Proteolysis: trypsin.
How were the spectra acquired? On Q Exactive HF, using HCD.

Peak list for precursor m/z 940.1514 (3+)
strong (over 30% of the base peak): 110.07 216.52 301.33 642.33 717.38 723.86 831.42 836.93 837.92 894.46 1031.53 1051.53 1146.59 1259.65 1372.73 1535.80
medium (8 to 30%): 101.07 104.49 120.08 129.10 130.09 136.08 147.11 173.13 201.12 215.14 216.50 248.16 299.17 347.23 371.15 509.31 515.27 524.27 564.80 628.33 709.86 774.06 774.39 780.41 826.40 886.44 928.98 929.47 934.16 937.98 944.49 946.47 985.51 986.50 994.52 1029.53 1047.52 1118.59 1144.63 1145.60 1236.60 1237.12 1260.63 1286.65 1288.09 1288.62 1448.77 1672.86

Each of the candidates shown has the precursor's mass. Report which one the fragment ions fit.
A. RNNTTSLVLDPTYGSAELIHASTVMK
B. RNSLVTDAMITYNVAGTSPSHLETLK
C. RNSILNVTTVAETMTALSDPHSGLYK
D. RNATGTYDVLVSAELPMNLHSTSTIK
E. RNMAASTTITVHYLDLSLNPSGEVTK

RNMAASTTITVHYLDLSLNPSGEVTK, candidate E. Compare the matched b and y ions: 1 for A, 1 for B, 1 for C, 1 for D and 26 for E.

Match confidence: confident
Assigned peaks: 642.33 (b12++), 837.92 (b15++), 1146.59 (b11), 723.86 (b13++), 110.07 (immonium H), 1051.53 (b19++), 717.38 (y7), 1372.73 (y13), 1259.65 (y12), 1535.80 (y14), 836.93 (y15++), 1031.53 (y10), 894.46 (b16++), 831.42 (y8), 1144.63 (y11), 928.98 (b17-H2O++), 515.27 (b10-H2O++), 780.41 (b14++), 147.11 (y1), 129.10 (y1-H2O), 934.16 (parent-H2O+++), 985.51 (b18-H2O++), 944.49 (y9), 564.80 (b11-H2O++), 1047.52 (b10), 1236.60 (b23++), 248.16 (y2), 937.98 (b17++), 994.52 (b18++), 1672.86 (y15), 946.47 (b9), 130.09 (y1-NH3), 524.27 (b10++), 347.23 (y3), 201.12 (int TV), 371.15 (int PSGE), 136.08 (immonium Y), 215.14 (int TI), 173.13 (int TV-CO)